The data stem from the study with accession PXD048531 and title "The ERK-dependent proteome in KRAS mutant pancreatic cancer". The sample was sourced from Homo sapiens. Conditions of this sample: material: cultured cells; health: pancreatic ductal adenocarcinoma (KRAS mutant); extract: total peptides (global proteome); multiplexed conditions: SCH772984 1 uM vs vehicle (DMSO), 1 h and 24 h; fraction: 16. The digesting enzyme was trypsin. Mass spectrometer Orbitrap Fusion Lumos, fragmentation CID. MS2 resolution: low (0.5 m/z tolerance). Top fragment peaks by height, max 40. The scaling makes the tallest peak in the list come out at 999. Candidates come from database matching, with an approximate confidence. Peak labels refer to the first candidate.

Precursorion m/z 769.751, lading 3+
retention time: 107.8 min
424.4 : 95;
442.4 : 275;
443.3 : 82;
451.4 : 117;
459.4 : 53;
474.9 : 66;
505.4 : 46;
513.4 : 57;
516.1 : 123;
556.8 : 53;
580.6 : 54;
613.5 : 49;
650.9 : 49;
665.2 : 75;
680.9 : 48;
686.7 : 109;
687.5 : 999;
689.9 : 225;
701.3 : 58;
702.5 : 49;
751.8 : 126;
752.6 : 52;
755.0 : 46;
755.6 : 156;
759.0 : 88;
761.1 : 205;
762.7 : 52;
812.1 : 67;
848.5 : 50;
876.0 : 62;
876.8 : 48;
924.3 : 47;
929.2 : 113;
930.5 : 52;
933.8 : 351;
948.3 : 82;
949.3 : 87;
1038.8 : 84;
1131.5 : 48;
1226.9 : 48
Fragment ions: 442.4 = y4 | 513.4 = y5 +A | 929.2 = y9 | 1131.5 = y11 +DS | 686.7 = y13 2+ +IQ | 505.4 = b2 +[+304.2071]-SL | 701.3 = b4 +PV | 848.5 = b5 +F | 689.9 = b10 2+ | 812.1 = b12 2+ +PF | 933.8 = b15 2+ +GDA | 1038.8 = b17 2+ +PL | 680.9 = b10-H2O 2+ | 443.3 = y4 M+1
Best match: [+304.2071]-SLPVFSIQDSPFGDAPLGR
Conf.: very likely
Mods: a TMTpro tag on the N-terminus
Matched intensity: 35%
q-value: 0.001
Species: Homo sapiens
Neutral mass: 2306.231 Da